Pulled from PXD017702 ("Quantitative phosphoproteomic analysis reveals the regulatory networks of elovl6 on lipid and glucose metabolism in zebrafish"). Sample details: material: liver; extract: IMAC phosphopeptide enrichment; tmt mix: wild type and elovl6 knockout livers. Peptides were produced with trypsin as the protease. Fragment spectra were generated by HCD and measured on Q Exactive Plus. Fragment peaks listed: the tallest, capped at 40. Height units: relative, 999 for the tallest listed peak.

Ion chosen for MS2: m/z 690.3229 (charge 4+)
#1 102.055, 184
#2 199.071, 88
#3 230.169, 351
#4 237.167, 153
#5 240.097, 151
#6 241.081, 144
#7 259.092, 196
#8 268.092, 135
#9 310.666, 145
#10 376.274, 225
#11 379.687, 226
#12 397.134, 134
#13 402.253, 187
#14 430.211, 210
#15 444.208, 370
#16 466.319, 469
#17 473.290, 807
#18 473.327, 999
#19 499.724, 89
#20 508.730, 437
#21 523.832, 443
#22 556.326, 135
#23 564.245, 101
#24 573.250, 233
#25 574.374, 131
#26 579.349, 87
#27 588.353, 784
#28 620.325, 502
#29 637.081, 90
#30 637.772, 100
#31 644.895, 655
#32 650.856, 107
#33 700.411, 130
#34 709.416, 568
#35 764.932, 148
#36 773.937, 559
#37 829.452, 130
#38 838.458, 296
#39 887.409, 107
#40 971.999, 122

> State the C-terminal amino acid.
Lysine, symbol K.

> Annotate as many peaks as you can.
m/z 102.06: E immonium
m/z 230.17: tag ion
m/z 237.17: y(2)++
m/z 241.08: EE-H2O internal
m/z 259.09: EE internal
m/z 376.27: y(1)
m/z 402.25: b(2)
m/z 466.32: y(4)++
m/z 473.29: b(3)
m/z 473.33: y(2)
m/z 523.83: y(5)++
m/z 556.33: b(4)-CH4SO
m/z 574.37: y(3)
m/z 579.35: y(6)-H2O++
m/z 588.35: y(6)++
m/z 620.33: b(4)
m/z 644.90: y(7)++
m/z 700.41: y(8)-H2O++
m/z 709.42: y(8)++
m/z 764.93: y(9)-H2O++
m/z 773.94: y(9)++
m/z 829.45: y(10)-H2O++
m/z 838.46: y(10)++

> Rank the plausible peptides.
[+229.1629]-TAAM[+15.9949]S[+79.9663]S[+79.9663]EEEELEDK[+229.1629]TPK[+229.1629]
How sure: 99%
Runners-up: none in contention

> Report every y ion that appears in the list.
y1, y2, y3, y4, y5, y6, y7, y8, y9 and y10.